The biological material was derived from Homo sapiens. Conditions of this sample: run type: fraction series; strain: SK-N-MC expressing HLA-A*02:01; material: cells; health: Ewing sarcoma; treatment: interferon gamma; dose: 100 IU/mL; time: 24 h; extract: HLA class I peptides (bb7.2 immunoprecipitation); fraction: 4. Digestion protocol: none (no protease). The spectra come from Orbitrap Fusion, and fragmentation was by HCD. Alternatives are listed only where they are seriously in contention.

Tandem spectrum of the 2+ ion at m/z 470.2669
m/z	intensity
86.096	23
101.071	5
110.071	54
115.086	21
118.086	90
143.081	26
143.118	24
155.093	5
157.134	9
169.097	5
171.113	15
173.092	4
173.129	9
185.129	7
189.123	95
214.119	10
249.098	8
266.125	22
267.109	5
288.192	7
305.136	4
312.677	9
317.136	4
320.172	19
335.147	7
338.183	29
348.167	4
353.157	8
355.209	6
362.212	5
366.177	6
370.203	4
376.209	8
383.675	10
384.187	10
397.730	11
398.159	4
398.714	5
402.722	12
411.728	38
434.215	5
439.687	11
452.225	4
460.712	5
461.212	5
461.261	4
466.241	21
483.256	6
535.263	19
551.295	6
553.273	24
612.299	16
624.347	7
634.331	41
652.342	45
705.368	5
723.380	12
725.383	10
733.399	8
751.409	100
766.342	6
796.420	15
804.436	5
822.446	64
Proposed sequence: SIHQSVVAV (confidence 99%)
Mods: none; Chemical formula: C41H70N12O13; Calculated mass: 938.5185 Da; Matched intensity: 72%; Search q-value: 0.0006; Taxon: Homo sapiens; Precursor neutral mass: 938.519 Da
Fragment assignments:
mz,ion
751.409,b7
189.123,y2
118.086,y1
822.446,b8
110.071,imm(H)
652.342,b6
634.331,b6-18
411.728,b8^2+
338.183,b3
553.273,b5
86.096,imm(L/I)
266.125,int HQ
466.241,b4
535.263,b5-18
320.172,b3-18
171.113,y2-18
402.722,b8-18^2+
173.129,a2
376.209,b7^2+
733.399,b7-18
353.157,int HQS
335.147,int HQS-18
288.192,y3
624.347,a6
101.071,imm(Q)
804.436,b8-18
461.261,precursor-18^2+
452.225,int HQSV
Apparently also in the isolation window: AAAIEVHEV, 2+, precursor 469.75. Ions: b2 143.081, b3 214.119, y3 384.187, y4 483.256, y5 612.299, y6 725.383, y7 796.420